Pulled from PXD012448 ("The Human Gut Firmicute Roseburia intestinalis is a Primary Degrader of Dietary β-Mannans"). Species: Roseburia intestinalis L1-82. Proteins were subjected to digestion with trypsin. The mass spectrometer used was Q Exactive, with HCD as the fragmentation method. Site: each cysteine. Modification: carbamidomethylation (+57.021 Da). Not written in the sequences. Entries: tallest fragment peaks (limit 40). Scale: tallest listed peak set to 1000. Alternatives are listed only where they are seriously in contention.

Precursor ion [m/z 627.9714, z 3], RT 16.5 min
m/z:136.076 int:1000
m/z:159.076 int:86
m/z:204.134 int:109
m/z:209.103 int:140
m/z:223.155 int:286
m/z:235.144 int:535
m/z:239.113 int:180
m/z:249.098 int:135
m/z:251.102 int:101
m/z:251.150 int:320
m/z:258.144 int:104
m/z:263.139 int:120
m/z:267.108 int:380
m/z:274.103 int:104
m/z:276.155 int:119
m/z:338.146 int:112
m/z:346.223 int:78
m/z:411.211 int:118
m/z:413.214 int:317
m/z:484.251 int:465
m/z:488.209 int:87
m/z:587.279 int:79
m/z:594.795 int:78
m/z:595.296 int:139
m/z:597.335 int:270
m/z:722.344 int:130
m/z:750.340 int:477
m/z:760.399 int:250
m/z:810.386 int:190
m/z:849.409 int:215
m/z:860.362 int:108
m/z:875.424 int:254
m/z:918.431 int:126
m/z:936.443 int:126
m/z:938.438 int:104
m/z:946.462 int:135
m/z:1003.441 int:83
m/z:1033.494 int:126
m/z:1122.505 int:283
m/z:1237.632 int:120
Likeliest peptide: YVSRDEVSADYIAHEK [near certain]
Molecular formula: C82H124N22O29
Cleavages seen: 10 of 15
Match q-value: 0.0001
Protein match: Elongation factor Ts (tsf, C7GBS4)
Order taken from the database: Y1-V2, S3-E6, E15-K16
Fragment annotation: 136.076: immonium Y, 159.076: SA internal, 209.103: AH internal, 235.144: a2, 239.113: HE-CO internal, 249.098: HE-H2O internal, 258.144: y2-H2O, 263.139: b2, 267.108: HE internal, 274.103: SAD internal, 276.155: y2, 338.146: AHE internal, 413.214: y3, 484.251: y4, 488.209: SRDE internal, 597.335: y5, 722.344: a6, 750.340: b6, 760.399: y6, 810.386: y14++, 849.409: b7, 875.424: y7, 918.431: b8-H2O, 936.443: b8, 946.462: y8, 1033.494: y9, 1122.505: b10